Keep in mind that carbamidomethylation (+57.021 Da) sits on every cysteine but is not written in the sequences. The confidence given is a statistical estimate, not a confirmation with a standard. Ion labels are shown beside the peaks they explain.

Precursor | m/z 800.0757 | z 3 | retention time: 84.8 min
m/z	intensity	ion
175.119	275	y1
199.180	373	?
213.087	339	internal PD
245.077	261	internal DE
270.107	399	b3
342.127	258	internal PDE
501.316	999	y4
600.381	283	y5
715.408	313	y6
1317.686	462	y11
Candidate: GPDEVLLLDEPDNYLDVPTKR 0.90
Molecular formula: C106H168N26O37
Calculated monoisotopic mass: 2397.2064 Da
Mass error: -0.5 ppm
Matched intensity: 91%
Bonds covered: 6 of 20
Precursor neutral mass: 2397.205 Da

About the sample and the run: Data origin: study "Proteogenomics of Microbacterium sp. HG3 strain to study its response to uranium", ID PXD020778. The sample material stems from Microbacterium sp. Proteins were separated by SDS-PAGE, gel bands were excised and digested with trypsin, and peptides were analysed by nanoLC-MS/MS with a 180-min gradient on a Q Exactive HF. Sample details: strain: HG3. The digestion used trypsin. Analysis was carried out on Q Exactive HF.